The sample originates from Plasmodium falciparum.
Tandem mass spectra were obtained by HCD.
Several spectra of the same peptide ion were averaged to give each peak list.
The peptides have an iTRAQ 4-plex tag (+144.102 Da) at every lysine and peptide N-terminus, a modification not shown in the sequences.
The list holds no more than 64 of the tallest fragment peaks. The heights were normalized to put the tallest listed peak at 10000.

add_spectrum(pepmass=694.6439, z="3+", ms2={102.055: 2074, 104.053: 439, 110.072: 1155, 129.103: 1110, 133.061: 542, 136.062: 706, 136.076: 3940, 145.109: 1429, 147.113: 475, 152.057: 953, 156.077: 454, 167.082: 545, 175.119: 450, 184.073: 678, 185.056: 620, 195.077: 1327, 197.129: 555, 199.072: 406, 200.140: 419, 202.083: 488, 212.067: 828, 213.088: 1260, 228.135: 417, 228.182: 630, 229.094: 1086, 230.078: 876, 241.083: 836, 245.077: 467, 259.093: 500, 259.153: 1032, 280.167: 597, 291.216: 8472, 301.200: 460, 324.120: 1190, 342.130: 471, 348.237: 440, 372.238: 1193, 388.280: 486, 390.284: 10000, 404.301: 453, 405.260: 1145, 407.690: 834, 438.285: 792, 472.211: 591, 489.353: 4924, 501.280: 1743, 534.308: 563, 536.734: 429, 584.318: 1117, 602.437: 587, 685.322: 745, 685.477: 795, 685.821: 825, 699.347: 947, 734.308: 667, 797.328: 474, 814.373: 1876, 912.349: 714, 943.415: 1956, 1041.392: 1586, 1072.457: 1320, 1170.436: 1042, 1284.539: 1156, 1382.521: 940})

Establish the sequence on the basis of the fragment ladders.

The precursor sits at m/z 694.6439 with charge 3+, so the neutral mass is 2080.910 Da.

Stepping through the y ions from the C-terminus, beginning from water plus a proton (19.018):
y1 291.216: +272.198 = K(+144.10)
y2 390.284: +99.068 = V
y3 489.353: +99.069 = V
y4 602.437: +113.084 = L/I
From the final y ion to the whole peptide (MH+): 1479.48 = residues left unassigned

b series read N-terminus first; origin at a proton (1.007):
b1 259.153: +258.146 = N with the terminal +144.10
b2 372.238: +113.085 = L/I
b3 501.280: +129.042 = E
b(n) 797.328: +296.048 = residues left unassigned
b(n) 912.349: +115.021 = D
b(n) 1041.392: +129.043 = E
b(n) 1170.436: +129.044 = E

From b 1170.436, y 602.437 and the neutral mass: 310.05 = residues left unassigned

So far the sequence reads NLE(296.048 Da)DEE(310.05 Da)LVVK, with masses in place of the unread parts. Read L as L or I.

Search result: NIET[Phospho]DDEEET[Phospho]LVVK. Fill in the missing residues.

Gap 296.048 -> T[Phospho]D (296.041)
Gap 310.05 -> ET[Phospho] (310.057)
Calculated mass 2080.910 Da; observed 2080.910 Da.

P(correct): 0.99
Explained peaks:
ion	m/z
y1+	291.216
y2+	390.284
y3+	489.353
y4+	602.437
b1+	259.153
b2+	372.238
b3+	501.280
b5+	797.328
b6+	912.349
b7+	1041.392
b8+	1170.436
y5-H3PO4+	685.477
b4-H3PO4+	584.318
b5-H3PO4+	699.347
b6-H3PO4+	814.373
b7-H3PO4+	943.415
b8-H3PO4+	1072.457
b10-H3PO4+	1382.521
int. EE-H2O	241.083
int. DE	245.077
int. EE	259.093
imm. E	102.055
whole tag	145.109